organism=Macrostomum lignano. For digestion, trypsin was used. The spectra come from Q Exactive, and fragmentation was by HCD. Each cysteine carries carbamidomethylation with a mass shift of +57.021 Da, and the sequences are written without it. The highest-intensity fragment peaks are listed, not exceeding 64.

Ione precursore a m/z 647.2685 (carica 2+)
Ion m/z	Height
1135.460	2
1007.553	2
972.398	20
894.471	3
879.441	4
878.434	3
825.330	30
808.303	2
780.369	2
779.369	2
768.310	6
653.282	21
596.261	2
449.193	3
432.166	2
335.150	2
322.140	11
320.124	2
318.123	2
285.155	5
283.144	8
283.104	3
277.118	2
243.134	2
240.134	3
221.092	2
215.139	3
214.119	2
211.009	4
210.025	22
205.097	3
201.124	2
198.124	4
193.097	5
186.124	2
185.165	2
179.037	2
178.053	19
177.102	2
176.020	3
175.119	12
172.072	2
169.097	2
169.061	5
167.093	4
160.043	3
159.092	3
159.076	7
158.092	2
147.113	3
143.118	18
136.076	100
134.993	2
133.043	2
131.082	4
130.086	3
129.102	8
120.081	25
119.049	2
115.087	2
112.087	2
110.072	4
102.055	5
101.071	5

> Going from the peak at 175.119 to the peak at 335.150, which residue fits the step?
With a residue mass of 160.031, cysteine (C) with carbamidomethylation matches the gap of 160.031.

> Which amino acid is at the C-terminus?
Arginine, written R.

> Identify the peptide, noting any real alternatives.
TGYFGDGFNCR
Estimated confidence: very strong

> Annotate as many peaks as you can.
136.08 [Y immonium], 825.33 [y7], 120.08 [F immonium], 653.28 [y5], 972.40 [y8], 175.12 [y1], 322.14 [b3], 159.08 [b2], 768.31 [y6], 193.10 [internal-GY-CO], 131.08 [a2], 449.19 [y3], 205.10 [internal-FG], 335.15 [y2], 318.12 [y2-NH3], 221.09 [internal-GY], 177.10 [internal-FG-CO], 158.09 [y1-NH3], 112.09 [R-NH3 immonium], 432.17 [y3-NH3], 133.04 [C(cam) immonium], 320.12 [internal-FGD], 596.26 [y4], 808.30 [y7-NH3], 1135.46 [y9]

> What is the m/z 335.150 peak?
The ion at m/z 335.150 is y2, corresponding to the last 2 residues (CR), charge 1+.

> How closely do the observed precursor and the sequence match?
Calc. m/z 647.2695, error -1.5 ppm.